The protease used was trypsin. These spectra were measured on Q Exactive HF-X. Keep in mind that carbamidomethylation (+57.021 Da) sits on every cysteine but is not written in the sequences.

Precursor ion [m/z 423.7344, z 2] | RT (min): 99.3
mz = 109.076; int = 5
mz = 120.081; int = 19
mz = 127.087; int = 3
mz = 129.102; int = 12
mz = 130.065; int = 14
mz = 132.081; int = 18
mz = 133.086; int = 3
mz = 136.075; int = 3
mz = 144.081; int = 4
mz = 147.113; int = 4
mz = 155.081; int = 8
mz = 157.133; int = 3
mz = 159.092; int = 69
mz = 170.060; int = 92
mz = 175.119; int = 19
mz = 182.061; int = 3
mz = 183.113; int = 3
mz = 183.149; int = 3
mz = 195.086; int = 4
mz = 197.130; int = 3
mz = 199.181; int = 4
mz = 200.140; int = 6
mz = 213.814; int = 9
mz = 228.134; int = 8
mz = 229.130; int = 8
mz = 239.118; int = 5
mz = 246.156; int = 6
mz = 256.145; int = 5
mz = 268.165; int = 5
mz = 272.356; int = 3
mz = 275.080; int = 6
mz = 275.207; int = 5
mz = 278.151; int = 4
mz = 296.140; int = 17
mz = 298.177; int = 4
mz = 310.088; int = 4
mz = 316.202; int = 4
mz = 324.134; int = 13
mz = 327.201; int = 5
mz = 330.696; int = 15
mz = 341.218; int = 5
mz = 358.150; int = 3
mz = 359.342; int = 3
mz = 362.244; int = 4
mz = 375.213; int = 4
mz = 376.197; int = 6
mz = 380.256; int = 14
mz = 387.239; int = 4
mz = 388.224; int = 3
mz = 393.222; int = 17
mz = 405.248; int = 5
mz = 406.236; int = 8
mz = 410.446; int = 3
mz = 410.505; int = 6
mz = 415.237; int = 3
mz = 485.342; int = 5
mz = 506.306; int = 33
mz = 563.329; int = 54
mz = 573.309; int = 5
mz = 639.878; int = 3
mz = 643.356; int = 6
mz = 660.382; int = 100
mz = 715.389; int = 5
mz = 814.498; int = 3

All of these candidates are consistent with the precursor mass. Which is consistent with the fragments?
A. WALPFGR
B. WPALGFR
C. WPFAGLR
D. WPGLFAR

D
How many b and y ions match? 3 for A, 4 for B, 4 for C and 7 for D.

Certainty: near certain
Matched peaks:
120.08: imm F
127.09: int PG-CO
155.08: int PG
159.09: imm W
175.12: y1
229.13: y2-NH3
246.16: y2
256.15: a2
268.17: int PGL
330.70: y6++
375.21: y3-H2O
376.20: y3-NH3
393.22: y3
506.31: y4
563.33: y5
643.36: y6-NH3
660.38: y6